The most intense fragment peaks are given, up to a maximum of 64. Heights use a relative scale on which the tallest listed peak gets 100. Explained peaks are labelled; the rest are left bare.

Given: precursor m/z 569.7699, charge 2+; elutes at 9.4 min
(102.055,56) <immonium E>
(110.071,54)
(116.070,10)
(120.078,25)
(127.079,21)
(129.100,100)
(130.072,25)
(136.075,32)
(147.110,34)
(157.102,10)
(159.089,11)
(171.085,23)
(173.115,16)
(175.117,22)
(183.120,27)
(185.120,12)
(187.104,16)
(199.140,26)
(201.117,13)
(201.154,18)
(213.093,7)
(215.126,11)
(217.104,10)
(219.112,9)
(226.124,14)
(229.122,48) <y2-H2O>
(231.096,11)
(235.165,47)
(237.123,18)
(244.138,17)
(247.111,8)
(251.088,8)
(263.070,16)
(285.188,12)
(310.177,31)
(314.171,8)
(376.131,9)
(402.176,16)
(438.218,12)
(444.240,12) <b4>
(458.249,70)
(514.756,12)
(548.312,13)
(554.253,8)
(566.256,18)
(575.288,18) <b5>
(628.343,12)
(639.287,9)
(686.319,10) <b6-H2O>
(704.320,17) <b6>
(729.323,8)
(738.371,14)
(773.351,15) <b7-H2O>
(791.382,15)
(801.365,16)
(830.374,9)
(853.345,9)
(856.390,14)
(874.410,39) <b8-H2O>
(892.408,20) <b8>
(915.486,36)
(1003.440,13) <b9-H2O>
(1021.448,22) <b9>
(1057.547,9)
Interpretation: KTVDMESTEV (confidence 99%)
Share of listed intensity explained: 21%
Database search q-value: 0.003
Observed mass: 1137.525 Da
Specificity: one end was not made by the enzyme
Residues whose order the peaks leave open: K1-D4, S7-T8

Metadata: Proteolysis was carried out with trypsin.